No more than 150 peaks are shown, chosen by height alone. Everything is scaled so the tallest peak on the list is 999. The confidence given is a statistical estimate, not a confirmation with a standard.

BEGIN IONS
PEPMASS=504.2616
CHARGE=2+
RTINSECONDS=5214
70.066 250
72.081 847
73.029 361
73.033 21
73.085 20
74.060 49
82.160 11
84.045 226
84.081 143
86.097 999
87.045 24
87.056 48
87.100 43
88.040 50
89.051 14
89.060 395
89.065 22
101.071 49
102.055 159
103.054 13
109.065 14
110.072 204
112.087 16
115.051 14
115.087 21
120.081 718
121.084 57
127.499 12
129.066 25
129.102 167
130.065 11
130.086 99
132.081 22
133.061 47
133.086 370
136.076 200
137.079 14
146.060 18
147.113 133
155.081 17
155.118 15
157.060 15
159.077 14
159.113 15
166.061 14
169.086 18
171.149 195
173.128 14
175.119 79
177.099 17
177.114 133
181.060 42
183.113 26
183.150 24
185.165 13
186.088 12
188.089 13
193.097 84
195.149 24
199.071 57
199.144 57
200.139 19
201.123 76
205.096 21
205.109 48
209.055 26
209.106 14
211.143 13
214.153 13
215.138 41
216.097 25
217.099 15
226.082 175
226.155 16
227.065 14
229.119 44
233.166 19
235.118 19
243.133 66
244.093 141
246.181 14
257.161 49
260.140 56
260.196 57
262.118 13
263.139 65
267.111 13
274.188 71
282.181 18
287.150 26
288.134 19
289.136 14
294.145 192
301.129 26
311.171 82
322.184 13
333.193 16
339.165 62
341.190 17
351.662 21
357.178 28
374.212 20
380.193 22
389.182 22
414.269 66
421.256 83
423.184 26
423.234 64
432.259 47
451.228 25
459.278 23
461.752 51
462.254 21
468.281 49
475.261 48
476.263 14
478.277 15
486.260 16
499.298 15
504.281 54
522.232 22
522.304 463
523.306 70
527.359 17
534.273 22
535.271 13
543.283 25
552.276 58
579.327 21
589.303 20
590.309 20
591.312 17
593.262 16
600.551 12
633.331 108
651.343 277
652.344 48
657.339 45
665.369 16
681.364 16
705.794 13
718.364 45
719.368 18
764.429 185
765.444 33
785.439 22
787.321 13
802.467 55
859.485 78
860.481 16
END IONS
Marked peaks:
* 175.119 = y1+ +R
* 451.228 = y3+ +FE
* 552.276 = y4+ +T
* 651.343 = y5+ +V
* 764.429 = y6+ +I
* 244.093 = b2+ +NE
* 357.178 = b3+ +I
* 534.273 = y4-H2O+
* 633.331 = y5-H2O+
* 226.082 = b2-H2O+
* 227.065 = b2-NH3+
* 339.165 = b3-H2O+
* 87.056 = a1+
* 216.097 = a2+
* 72.081 = immonium V
* 74.060 = immonium T
* 84.045 = immonium E-H2O
* 86.097 = immonium L/I
* 102.055 = immonium E
* 112.087 = immonium R-NH3
* 120.081 = immonium F
* 73.085 = immonium V M+1
* 87.100 = immonium L/I M+1
* 121.084 = immonium F M+1
* 535.271 = y4-H2O+ M+1
* 652.344 = y5+ M+1
Possible peptides:
1) NEIVTFER - uncertain

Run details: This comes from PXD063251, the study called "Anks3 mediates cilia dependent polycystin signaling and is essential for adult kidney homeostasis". Organism of origin: Mus musculus. Recorded for this sample: strain: Pkd1 flox/flox; Pax8rtTA; TetOCre; material: primary kidney cell culture; extract: anti-Anks3 immunoprecipitate, 75 kDa gel band. Proteolysis was carried out with trypsin. The peptides were measured on Q Exactive Plus.